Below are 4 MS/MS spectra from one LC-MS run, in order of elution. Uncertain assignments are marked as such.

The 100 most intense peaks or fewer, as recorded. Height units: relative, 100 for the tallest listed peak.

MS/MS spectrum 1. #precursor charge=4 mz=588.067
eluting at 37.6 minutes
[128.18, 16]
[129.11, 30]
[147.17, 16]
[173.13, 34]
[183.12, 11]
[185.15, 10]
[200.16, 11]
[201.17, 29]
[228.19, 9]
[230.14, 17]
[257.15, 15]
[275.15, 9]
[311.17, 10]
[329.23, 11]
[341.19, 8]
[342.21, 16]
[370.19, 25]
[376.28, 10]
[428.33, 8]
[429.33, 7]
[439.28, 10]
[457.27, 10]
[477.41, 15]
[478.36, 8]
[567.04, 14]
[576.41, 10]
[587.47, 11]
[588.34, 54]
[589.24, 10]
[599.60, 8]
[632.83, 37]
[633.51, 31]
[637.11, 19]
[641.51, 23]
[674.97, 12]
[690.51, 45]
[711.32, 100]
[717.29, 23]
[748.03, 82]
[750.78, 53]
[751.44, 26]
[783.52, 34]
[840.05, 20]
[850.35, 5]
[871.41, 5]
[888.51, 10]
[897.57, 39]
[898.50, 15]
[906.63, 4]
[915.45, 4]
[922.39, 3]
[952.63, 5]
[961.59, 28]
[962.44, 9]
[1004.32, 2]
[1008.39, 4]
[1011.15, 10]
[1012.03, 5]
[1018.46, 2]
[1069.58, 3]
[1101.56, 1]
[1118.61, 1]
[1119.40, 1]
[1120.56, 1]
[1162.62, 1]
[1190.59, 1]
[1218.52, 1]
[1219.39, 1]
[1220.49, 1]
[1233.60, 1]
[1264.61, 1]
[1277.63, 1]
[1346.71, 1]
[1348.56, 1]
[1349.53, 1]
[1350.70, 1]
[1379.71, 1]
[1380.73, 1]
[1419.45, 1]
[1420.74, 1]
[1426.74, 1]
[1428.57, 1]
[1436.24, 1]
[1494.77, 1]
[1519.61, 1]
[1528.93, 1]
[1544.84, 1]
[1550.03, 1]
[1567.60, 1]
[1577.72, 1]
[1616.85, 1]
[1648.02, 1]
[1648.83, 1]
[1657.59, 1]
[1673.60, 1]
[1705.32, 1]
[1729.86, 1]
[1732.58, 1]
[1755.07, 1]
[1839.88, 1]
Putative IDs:
  VTQVKDLAN[Deamidated]DGYRAIQVTTGAK (confidence 0.95)
Molecular formula: C101H169N29O35 | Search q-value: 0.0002
Peak identities:
129.11,y1-H2O+
147.17,y1+
173.13,a2+
183.12,b2-H2O+
200.16,y2-H2O+
201.17,b2+
257.15,y3-H2O+
275.15,y3+
311.17,b3-H2O+
329.23,b3+
376.28,y4+
428.33,b4+
477.41,y5+
576.41,y6+
632.83,y12++
641.51,y18+++
690.51,y13++
711.32,b20+++ or y20-H2O+++
717.29,y20+++
748.03,y14++
750.78,y21+++
783.52,y15++
840.05,y16++
871.41,y9-NH3+
888.51,y9+
897.57,y17++
961.59,y18++
1011.15,y19++

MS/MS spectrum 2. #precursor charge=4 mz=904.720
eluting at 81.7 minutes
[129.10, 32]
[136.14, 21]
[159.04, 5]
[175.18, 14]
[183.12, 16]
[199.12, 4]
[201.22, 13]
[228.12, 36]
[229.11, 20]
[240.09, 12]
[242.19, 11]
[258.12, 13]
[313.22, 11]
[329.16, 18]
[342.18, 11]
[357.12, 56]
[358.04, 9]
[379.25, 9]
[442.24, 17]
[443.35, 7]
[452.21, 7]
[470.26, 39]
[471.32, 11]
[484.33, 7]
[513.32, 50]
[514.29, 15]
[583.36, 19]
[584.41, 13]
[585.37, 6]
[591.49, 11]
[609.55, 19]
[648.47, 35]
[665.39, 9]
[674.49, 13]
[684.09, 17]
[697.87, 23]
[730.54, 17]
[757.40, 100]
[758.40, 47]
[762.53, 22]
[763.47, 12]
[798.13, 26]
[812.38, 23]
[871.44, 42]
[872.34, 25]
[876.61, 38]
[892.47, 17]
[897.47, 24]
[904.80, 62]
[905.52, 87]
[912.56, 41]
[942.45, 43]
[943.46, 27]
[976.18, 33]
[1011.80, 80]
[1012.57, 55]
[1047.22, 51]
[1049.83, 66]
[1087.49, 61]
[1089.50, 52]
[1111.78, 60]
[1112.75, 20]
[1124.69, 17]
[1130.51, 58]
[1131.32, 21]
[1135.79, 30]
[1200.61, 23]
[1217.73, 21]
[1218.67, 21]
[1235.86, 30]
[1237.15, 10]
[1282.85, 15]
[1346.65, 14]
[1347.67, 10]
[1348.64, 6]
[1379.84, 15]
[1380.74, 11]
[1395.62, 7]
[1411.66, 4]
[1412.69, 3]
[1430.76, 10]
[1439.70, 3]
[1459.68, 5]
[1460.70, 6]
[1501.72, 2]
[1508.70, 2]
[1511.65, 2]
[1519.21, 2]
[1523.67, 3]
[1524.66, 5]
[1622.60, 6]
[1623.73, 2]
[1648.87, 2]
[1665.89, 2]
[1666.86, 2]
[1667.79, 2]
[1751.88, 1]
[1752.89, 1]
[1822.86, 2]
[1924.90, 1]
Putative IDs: unassigned

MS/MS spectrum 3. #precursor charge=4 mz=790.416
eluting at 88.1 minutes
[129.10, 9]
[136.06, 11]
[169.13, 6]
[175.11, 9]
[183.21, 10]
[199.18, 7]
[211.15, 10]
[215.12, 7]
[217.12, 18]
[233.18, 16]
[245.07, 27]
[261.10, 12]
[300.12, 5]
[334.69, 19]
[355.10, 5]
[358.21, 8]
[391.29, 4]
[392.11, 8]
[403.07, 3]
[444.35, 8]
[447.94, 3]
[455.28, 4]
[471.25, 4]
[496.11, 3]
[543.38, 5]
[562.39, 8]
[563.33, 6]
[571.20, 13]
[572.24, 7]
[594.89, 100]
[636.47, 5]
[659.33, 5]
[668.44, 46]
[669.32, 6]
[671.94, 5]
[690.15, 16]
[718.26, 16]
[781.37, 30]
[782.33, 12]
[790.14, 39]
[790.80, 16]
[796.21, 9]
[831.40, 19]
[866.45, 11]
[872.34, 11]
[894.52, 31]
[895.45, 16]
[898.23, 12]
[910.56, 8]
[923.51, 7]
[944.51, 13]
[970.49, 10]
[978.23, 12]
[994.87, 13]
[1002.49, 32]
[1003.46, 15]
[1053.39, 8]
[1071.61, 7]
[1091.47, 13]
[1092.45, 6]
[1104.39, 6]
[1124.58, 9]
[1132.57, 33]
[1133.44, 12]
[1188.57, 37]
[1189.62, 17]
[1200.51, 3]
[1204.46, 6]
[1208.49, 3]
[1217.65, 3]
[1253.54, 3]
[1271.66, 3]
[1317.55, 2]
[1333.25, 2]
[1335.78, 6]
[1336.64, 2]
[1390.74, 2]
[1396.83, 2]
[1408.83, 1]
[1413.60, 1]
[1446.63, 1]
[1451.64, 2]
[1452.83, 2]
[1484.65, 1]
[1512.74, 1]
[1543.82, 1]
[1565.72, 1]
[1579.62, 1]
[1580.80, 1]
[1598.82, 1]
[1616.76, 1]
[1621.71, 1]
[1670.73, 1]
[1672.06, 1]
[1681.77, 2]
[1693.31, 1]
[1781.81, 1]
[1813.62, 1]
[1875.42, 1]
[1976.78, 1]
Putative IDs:
  RFPVAPLIPYPLITKEDIN[Deamidated]AIEM[Oxidation]EEDK (confidence 0.60)
  RFPVAPLIPYPLITKEDINAIEM[Oxidation]EEDK picked at isotope +1 (confidence 0.20)
Peak identities (best match):
129.10,a1+ or y1-H2O+
136.06,imm(Y)
245.07,y2-NH3+
261.10,y4++
334.69,b6++
447.94,b8++
455.28,y7++
496.11,b9++
543.38,a5+
571.20,b5+
668.44,b6+
669.32,b6+ isotope
781.37,b7+
782.33,b7+ isotope
796.21,y6+
831.40,y21+++ or b22+++
866.45,a8+
894.52,b8+
895.45,b8+ isotope
898.23,y15++
923.51,b24+++
1002.49,y17++
1132.57,y19++
1208.49,y10+
1681.77,y14+

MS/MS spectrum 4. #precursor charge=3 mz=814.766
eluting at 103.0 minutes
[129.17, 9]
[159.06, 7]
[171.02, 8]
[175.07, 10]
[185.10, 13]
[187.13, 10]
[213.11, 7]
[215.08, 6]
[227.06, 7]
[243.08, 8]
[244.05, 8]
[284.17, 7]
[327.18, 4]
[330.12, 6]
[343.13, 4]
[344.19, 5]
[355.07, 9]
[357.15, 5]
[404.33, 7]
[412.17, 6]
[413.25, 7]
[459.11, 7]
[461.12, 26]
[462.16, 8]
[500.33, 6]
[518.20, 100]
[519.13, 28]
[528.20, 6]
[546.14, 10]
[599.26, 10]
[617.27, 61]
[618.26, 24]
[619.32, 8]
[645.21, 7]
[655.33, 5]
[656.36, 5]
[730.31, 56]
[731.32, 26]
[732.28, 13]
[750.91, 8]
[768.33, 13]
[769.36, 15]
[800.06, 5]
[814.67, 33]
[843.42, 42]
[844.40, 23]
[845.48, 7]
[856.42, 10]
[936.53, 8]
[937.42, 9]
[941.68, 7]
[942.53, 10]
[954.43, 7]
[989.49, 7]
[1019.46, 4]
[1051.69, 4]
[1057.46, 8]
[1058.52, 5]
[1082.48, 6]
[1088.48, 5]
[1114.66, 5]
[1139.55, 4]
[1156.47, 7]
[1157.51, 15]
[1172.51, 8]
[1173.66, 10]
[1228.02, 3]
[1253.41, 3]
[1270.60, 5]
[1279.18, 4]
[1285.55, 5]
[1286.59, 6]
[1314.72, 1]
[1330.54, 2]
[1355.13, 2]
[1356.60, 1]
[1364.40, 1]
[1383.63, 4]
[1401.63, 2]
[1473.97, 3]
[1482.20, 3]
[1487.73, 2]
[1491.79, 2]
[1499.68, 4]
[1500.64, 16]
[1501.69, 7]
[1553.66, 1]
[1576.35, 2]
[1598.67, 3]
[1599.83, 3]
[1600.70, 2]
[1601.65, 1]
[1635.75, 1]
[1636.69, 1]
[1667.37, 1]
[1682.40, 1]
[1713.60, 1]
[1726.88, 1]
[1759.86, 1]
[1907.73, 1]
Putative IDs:
  VALQ[Deamidated]DAGLSVSDIDDVILVGGQTR (confidence 0.90)
  VALQDAGLSVSDIDDVILVGGQTR picked at isotope +1 (confidence 0.05)
Molecular formula: C104H176N28O39 | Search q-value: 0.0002
Peak identities (best match):
171.02,b2+
175.07,y1+
284.17,b3+
413.25,b4+
461.12,y4+
462.16,y4+ isotope
518.20,y5+
519.13,y5+ isotope
528.20,b5+
599.26,b6+
617.27,y6+
618.26,y6+ isotope
656.36,b7+
730.31,y7+
731.32,y7+ isotope
750.91,b15++
769.36,b8+
843.42,y8+
844.40,y8+ isotope
856.42,b9+
937.42,b10-H2O+
942.53,y9+
1057.46,y10+
1058.52,y10+ isotope
1139.55,b12-H2O+
1157.51,b12+
1270.60,b13+
1285.55,y12+
1383.63,y13-NH3+
1487.73,y14+
1500.64,b15+
1501.69,b15+ isotope
1599.83,b16+
1600.70,b16+ isotope

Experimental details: Cleavage enzyme: trypsin. MS instrument: Orbitrap Fusion | fragmentation: HCD. MS2 resolution: low (0.5 m/z tolerance).